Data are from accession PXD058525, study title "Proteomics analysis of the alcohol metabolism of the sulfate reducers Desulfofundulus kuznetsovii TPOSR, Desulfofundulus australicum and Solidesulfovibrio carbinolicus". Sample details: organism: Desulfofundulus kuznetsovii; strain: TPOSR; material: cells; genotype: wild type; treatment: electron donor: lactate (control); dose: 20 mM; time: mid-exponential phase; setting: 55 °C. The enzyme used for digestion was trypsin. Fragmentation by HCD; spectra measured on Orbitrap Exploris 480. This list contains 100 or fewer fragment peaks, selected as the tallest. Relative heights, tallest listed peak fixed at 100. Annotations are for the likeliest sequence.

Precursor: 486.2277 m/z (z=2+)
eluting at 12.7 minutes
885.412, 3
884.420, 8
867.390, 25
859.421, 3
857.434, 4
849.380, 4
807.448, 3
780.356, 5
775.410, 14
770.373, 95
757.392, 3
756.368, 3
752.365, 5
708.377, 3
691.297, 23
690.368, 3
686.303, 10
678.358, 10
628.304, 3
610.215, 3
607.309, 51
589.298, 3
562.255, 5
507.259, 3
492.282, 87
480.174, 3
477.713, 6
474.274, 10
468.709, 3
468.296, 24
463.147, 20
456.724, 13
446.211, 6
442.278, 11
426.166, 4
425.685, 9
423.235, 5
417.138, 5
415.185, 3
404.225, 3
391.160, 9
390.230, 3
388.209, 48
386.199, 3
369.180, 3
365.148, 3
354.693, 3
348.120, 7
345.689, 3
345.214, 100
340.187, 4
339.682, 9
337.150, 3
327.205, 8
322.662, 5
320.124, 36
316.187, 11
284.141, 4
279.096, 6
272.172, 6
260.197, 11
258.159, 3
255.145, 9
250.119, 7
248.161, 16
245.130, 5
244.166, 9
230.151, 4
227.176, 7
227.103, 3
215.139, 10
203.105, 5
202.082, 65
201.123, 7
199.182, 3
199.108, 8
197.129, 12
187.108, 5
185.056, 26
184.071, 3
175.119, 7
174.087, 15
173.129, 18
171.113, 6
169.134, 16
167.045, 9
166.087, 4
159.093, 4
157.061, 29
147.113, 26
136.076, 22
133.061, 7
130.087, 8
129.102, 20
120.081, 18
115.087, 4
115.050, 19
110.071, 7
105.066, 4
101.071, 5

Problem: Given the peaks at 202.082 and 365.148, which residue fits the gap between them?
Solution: The match is tyrosine (Y): gap 163.066, residue mass 163.063.

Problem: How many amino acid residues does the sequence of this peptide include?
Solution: It has 8 residues.

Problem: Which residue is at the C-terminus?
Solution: K, lysine.

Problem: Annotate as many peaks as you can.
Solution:
147.113 y1 +K
248.161 y2 +T
345.214 y3 +P
492.282 y4 +F
607.309 y5 +D
770.373 y6 +Y
884.420 y7 +N
202.082 b2 +SN
365.148 b3 +Y
480.174 b4 +D
129.102 y1-H2O
130.087 y1-NH3
230.151 y2-H2O
327.205 y3-H2O
474.274 y4-H2O
589.298 y5-H2O
752.365 y6-H2O
867.390 y7-NH3
184.071 b2-H2O
185.056 b2-NH3
348.120 b3-NH3
463.147 b4-NH3
610.215 b5-NH3
174.087 a2
337.150 a3
477.713 parent-NH3++
171.113 int PT-CO
199.108 int PT
245.130 int FP
279.096 int YD
426.166 int YDF
120.081 F immonium
136.076 Y immonium

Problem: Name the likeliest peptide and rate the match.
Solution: SNYDFPTK
Estimated confidence: secure

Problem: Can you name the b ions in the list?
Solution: b2, b3 and b4.

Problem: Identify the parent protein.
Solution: Probable transaldolase (tal, A0A1M4YMM7, Desulfofundulus australicus), residues 152 to 159.

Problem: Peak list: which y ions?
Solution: y1, y2, y3, y4, y5, y6 and y7.